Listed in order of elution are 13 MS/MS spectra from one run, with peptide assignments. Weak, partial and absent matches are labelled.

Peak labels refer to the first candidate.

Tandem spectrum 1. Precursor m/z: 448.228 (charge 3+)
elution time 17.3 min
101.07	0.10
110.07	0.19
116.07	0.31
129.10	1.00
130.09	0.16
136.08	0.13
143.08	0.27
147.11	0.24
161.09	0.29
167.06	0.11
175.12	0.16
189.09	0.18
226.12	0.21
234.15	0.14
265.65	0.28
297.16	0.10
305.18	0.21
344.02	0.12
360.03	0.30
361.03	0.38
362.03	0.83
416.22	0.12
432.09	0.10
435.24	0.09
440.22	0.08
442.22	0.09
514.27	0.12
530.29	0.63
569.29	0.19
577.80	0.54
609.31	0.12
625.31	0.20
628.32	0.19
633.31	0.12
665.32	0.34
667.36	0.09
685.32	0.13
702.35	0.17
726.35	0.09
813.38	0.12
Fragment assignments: Q immonium (101.07) | y1-H2O (129.10) | y1-NH3 (130.09) | y1 (147.11) | a2 (161.09) | b2 (189.09) | y2 (234.15) | y5 2+ (265.65) | internal PQA (297.16) | y3 (305.18) | y4-NH3 (416.22) | internal ARPN(+0.98) (440.22) | prec-H2O 3+ (442.22) | y5 (530.29) | y11-NH3 2+ (569.29) | y11 2+ (577.80) | y12 2+ (628.32) | b7 (685.32) | b8 (813.38)
Match: STARPN(+0.98)GQPQASK
Reliability: 99%
Source protein: Ras-related protein Rab-5B (Rab5b, P61021)
Residues: 5-17
Taxon: Mus musculus

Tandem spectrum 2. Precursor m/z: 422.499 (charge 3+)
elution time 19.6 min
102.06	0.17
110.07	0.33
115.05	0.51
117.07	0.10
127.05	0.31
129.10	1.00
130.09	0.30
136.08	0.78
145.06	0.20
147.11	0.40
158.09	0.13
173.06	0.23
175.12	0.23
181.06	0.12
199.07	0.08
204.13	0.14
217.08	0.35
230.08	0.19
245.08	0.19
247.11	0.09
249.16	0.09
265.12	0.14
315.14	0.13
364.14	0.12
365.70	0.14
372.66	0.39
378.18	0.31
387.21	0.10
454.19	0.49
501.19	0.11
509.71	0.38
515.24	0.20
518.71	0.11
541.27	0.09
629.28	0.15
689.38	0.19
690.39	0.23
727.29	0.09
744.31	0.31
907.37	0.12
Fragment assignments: E immonium (102.06) | H immonium (110.07) | b2 (115.05) | y1-H2O (129.10) | y1-NH3 (130.09) | Y immonium (136.08) | internal GD-CO (145.06) | y1 (147.11) | internal GD (173.06) | y2 (204.13) | internal DE-CO (217.08) | b3 (230.08) | internal DE (245.08) | y5 2+ (315.14) | y6-NH3 2+ (364.14) | y6 2+ (372.66) | y3 (378.18) | y7 2+ (454.19) | y8-H2O 2+ (509.71) | y4 (515.24) | y8 2+ (518.71) | y5 (629.28) | y6-NH3 (727.29) | y6 (744.31) | y7 (907.37)
Match: GGDEYDNHC(+71.04)GK
Reliability: 90%
Source protein: Cation-dependent mannose-6-phosphate receptor (M6pr, P24668)
Residues: 125-135
Taxon: Mus musculus

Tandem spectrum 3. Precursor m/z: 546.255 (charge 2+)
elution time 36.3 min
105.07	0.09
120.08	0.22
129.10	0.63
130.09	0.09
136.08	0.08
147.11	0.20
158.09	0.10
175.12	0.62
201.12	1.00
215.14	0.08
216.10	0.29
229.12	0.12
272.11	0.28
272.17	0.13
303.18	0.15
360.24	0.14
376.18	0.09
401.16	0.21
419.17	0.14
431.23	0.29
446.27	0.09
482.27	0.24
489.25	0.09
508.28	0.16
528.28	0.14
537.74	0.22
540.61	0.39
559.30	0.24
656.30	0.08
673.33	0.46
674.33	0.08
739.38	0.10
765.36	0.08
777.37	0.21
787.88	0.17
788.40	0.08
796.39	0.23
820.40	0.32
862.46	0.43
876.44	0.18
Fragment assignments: F immonium (120.08) | y1-NH3 (158.09) | y1 (175.12) | b2 (272.11) | y2 (303.18) | b3-H2O (401.16) | b3 (419.17) | y3 (431.23) | prec-NH3 2+ (537.74) | y4 (559.30) | y5 (673.33) | y6 (820.40)
Match: C(+39.99)KFNQQQR
Reliability: 75%

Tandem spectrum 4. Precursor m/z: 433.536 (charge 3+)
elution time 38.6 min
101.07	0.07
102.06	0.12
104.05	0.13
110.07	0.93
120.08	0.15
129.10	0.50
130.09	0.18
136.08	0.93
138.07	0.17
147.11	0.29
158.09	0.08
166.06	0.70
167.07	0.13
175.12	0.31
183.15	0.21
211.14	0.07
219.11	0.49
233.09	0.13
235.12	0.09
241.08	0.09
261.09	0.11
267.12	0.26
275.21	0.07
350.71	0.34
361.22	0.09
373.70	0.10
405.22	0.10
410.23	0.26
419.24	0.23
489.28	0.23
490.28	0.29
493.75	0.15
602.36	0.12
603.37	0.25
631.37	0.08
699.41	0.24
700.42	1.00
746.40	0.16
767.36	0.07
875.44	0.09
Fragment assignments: Q immonium (101.07) | E immonium (102.06) | M immonium (104.05) | y1-H2O (129.10) | y1-NH3 (130.09) | Y immonium (136.08) | y1 (147.11) | a2 (267.12) | y2 (275.21) | y6 2+ (373.70) | y8-H2O 2+ (493.75) | y5 (631.37) | y6 (746.40) | y7 (875.44)
Match: YMEEN(+0.98)DQLKK
Reliability: 90%
Source protein: B-cell receptor-associated protein 31 (Bcap31, Q61335)
Residues: 150-159
Taxon: Mus musculus

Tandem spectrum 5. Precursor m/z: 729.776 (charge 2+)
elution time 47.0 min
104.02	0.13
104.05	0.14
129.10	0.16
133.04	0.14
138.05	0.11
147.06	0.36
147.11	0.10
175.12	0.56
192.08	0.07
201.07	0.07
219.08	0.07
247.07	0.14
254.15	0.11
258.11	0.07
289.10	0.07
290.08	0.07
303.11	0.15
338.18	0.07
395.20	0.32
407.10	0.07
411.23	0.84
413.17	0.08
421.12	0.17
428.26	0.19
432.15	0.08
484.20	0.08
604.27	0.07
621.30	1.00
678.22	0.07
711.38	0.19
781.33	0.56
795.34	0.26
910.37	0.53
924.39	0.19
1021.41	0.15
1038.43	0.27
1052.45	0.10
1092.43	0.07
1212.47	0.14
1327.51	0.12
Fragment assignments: M immonium (104.05) | C(cam) immonium (133.04) | y1 (175.12) | a2 (219.08) | b2 (247.07) | internal QE (258.11) | internal DC(+71.04) (290.08) | internal C(+71.04)Q (303.11) | y2 (338.18) | y3 (395.20) | b3 (421.12) | internal C(+71.04)QE (432.15) | y5-NH3 (604.27) | y5 (621.30) | b5 (678.22) | y6 (781.33) | y7 (910.37) | y8-NH3 (1021.41) | y8 (1038.43) | y9 (1212.47) | y10 (1327.51)
Match: MDC(+71.04)QEC(+57.02)PEGYR
Reliability: 90%
Source protein: Filamin-A (Flna, Q8BTM8)
Residues: 2474-2484
Taxon: Mus musculus

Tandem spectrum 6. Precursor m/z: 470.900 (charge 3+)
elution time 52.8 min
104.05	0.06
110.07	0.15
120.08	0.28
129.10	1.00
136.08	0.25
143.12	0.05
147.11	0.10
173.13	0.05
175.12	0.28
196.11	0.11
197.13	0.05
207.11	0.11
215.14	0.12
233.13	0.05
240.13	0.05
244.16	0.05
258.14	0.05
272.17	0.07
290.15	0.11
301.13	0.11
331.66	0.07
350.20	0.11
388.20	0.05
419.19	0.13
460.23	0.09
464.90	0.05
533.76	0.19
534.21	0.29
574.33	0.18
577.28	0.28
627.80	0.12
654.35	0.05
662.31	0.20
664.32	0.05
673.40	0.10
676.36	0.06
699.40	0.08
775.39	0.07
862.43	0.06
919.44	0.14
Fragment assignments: F immonium (120.08) | a1 (129.10) | y1 (175.12) | b2-H2O (240.13) | b2 (258.14) | y2 (290.15) | y5 2+ (331.66) | y6 2+ (388.20) | y3 (419.19) | y8 2+ (460.23) | prec-H2O 3+ (464.90) | y9 2+ (533.76) | y4 (534.21) | y10 2+ (577.28) | y11 2+ (627.80) | y5 (662.31) | y6 (775.39) | y7 (862.43) | y8 (919.44)
Match: (+27.99)-KTSFGSLKDEDR
Reliability: 50%
Also possible: K(+27.99)TSFGSLKDEDR, probability 25%; KT(+27.99)SFGSLKDEDR, probability 10%
Positional isomers that this scan does not fully resolve.
Source protein: NADH dehydrogenase [ubiquinone] flavoprotein 1, mitochondrial (Ndufv1, Q91YT0)
Residues: 29-40
Taxon: Mus musculus

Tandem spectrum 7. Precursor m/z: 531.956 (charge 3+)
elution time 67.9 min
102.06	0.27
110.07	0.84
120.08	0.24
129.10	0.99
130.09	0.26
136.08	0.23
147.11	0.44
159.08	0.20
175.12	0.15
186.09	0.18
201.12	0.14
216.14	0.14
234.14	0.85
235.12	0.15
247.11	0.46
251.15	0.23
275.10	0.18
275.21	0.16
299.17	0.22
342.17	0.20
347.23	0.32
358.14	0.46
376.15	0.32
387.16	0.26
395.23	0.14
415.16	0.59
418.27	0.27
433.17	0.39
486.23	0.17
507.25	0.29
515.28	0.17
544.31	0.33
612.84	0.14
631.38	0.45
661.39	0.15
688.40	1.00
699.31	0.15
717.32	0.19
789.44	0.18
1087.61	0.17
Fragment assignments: none
Match: unidentified

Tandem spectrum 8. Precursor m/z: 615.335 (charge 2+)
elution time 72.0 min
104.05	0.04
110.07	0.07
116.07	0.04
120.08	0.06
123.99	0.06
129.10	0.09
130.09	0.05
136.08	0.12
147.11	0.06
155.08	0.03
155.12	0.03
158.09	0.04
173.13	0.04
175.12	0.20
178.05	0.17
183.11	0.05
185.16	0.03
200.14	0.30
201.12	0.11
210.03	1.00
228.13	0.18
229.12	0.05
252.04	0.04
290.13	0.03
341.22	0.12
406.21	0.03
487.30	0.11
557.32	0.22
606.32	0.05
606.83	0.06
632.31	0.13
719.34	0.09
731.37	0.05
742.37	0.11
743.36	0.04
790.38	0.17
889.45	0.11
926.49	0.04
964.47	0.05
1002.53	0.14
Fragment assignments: y1-NH3 (158.09) | y1 (175.12) | a2 (201.12) | b2 (229.12) | y4 (487.30) | y9 2+ (557.32) | prec-NH3 2+ (606.32) | prec-NH3 2+ M+1 (606.83) | y6 (731.37) | b6 (742.37) | b8 (926.49)
Match: DLLREDLAQR selected as M+1
Reliability: 95%
Source protein: Glutathione hydrolase 5 proenzyme (Ggt5, Q9Z2A9)
Residues: 351-360
Taxon: Mus musculus
Looks chimeric with: NILVASPEC(+57.02)VK (2+), giving y1 (147.11) | b2 (228.13) | b3 (341.22) | y3 (406.21) | y5 (632.31) | y6 (719.34) | y7 (790.38) | y8 (889.45) | y9 (1002.53)

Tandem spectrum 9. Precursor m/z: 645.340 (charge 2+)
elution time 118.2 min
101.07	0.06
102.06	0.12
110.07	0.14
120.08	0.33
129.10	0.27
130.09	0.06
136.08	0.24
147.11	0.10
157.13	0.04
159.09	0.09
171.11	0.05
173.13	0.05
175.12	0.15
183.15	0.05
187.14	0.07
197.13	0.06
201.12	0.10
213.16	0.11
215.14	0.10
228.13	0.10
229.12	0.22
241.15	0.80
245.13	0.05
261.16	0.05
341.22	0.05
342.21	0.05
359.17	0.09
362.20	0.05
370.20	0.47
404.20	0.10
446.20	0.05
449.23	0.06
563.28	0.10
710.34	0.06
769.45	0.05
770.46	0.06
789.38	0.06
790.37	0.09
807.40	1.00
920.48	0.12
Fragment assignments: E immonium (102.06) | F immonium (120.08) | y1-H2O (129.10) | y1-NH3 (130.09) | y1 (147.11) | internal VE-CO (201.12) | a2 (213.16) | internal VE (229.12) | b2 (241.15) | internal PF (245.13) | y2 (261.16) | internal PFN (359.17) | y3 (362.20) | b3 (370.20) | y7 2+ (404.20) | internal PFNS (446.20) | y4 (449.23) | y5 (563.28) | y6 (710.34) | y7-H2O (789.38) | y7-NH3 (790.37) | y7 (807.40) | y8 (920.48)
Match: (+27.99)-IVEIPFNSTNK
Reliability: 85%
Source protein: Sodium/potassium-transporting ATPase subunit alpha-1 (Atp1a1, Q8VDN2)
Residues: 477-487
Taxon: Mus musculus

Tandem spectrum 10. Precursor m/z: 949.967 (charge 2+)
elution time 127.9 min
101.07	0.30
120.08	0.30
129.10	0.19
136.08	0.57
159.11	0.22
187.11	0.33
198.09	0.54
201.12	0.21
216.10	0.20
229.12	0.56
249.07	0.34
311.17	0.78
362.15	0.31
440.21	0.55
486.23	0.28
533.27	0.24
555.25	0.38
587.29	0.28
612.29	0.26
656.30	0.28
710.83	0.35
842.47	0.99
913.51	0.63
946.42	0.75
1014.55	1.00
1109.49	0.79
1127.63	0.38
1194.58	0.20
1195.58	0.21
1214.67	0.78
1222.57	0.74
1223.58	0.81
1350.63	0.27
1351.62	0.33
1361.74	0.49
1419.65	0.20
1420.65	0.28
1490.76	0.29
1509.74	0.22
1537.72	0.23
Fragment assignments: Q immonium (101.07) | F immonium (120.08) | b3-H3PO4 (311.17) | b4-H3PO4 (440.21) | y5 (533.27) | b5-H3PO4 (587.29) | y8 (842.47) | y9 (913.51) | y10 (1014.55) | y11 (1127.63) | y12 (1214.67) | y13 (1361.74)
Match: S(+79.97)IQEFSLTAPLVAESAR
Reliability: 95%
Source protein: Platelet glycoprotein Ib beta chain (Gp1bb, P56400)
Residues: 186-202
Taxon: Mus musculus

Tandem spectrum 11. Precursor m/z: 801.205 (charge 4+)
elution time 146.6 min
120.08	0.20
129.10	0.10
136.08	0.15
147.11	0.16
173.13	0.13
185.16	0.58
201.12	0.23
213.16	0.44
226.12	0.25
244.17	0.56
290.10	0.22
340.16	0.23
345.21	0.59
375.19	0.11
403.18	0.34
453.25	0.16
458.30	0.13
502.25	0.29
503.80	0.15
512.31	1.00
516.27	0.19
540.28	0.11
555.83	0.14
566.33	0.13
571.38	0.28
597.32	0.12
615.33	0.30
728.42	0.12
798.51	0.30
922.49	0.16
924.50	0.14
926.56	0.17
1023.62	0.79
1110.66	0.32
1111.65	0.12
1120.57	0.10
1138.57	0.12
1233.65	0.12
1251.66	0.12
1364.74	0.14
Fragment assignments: y1-H2O (129.10) | y1 (147.11) | internal LS-CO (173.13) | a2 (185.16) | internal LS (201.12) | b2 (213.16) | internal PQ (226.12) | y2 (244.17) | internal SSD (290.10) | internal PQN (340.16) | y3 (345.21) | internal LSSD (403.18) | internal PQNL (453.25) | y4 (458.30) | b5 (502.25) | y9-NH3 2+ (503.80) | y9 2+ (512.31) | y10 2+ (555.83) | internal PQNLL (566.33) | y5 (571.38) | b6 (615.33) | b7 (728.42) | y7 (798.51) | b18-H2O 2+ (924.50) | y8 (926.56) | y9 (1023.62) | y10 (1110.66)
Match: VLSSDIISTN(+0.98)GVIHVIDTLLSPQNLLITPK
Reliability: 90%
Source protein: Stabilin-2 (Stab2, Q8R4U0)
Residues: 1712-1741
Taxon: Mus musculus

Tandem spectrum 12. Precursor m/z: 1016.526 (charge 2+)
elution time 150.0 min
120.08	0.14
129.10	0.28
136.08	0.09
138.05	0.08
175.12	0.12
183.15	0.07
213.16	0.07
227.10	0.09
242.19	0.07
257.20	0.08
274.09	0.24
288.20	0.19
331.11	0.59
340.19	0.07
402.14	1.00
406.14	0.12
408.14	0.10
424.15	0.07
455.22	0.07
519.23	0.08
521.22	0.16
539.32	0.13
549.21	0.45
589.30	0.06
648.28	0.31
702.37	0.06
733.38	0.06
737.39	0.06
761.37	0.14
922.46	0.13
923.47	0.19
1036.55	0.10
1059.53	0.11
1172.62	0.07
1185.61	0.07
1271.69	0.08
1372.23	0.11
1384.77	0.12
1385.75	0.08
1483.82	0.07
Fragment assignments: F immonium (120.08) | Y immonium (136.08) | internal VL (213.16) | internal IK (242.19) | internal KK (257.20) | b3 (274.09) | b4 (331.11) | b5 (402.14) | internal YDE (408.14) | a6 (521.22) | y4 (539.32) | b6 (549.21) | b7 (648.28) | b8 (761.37) | y8 (1059.53) | y9 (1172.62) | y10 (1271.69) | y11 (1384.77)
Match: (+27.99)-GMGGAFVLVLYDEIKKYT
Reliability: 90%
Source protein: ADP/ATP translocase 2 (Slc25a5, P51881)
Residues: 281-298
Taxon: Mus musculus

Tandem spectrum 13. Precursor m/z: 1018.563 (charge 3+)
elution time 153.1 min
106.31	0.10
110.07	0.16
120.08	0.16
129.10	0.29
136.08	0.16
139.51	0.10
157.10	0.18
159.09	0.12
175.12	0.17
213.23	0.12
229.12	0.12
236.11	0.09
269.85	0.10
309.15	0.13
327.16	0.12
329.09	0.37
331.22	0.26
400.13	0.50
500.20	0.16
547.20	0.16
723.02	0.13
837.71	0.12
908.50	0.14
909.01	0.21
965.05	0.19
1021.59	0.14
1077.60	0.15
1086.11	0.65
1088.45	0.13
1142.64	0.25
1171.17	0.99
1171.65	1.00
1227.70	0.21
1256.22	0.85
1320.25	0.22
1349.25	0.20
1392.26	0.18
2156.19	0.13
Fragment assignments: a2 (129.10) | b2 (157.10) | y1 (175.12) | y2 (331.22) | y16 2+ (908.50) | y16 2+ M+1 (909.01) | y17 2+ (965.05) | y18 2+ (1021.59) | y19-NH3 2+ (1077.60) | y19 2+ (1086.11) | y20 2+ (1142.64) | y21 2+ (1171.17) | y22 2+ (1227.70) | y23 2+ (1256.22) | y24 2+ (1320.25) | y26 2+ (1392.26)
Match: GVNSGQGLGIEIIGTLQLVLC(+57.02)VLATTDRR
Reliability: 90%
Source protein: Aquaporin-1 (Aqp1, Q02013)
Residues: 132-160
Taxon: Mus musculus

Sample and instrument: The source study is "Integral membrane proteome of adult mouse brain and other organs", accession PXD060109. Sampled organism(s): Mus musculus. Recorded for this sample: genotype: wild type; material: spleen; extract: integral membrane fraction (carbonate-extracted); time: adult. For digestion, trypsin was used.